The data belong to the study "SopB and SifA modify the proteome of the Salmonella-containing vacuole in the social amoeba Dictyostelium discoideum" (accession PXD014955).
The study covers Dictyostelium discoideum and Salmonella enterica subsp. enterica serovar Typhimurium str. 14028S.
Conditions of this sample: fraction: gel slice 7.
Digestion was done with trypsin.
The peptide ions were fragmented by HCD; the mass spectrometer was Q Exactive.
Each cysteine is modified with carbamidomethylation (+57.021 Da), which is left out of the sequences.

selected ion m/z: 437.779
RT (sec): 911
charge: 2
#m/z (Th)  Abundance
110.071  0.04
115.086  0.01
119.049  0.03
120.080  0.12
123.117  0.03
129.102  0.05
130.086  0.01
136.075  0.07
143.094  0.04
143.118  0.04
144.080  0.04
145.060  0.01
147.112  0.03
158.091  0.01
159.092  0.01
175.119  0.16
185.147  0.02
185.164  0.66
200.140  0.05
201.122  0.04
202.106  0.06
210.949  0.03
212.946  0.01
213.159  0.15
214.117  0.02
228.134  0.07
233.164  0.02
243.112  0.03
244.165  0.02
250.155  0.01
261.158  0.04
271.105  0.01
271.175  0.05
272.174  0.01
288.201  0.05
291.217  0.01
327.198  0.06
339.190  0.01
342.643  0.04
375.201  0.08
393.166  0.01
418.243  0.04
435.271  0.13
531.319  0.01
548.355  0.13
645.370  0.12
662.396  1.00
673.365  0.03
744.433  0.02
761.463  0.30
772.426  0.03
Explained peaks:
y1: 175.12
y2: 288.20
y3: 435.27
y4: 548.36
y5: 662.40
y6: 761.46
b2: 213.16
b3: 327.20
y1-NH3: 158.09
y2-NH3: 271.18
y3-NH3: 418.24
y4-NH3: 531.32
y5-NH3: 645.37
y6-NH3: 744.43
a2: 185.16
internal NL-CO: 200.14
internal VN: 214.12
internal NL: 228.13
internal LF-CO: 233.16
internal LF: 261.16
internal NLF: 375.20
Imm-F: 120.08
Peptide call: IVNLFLR 50%; LVNLFLR 50%
These differ only by I and L, which have the same mass.
Precursor neutral mass: 873.543 Da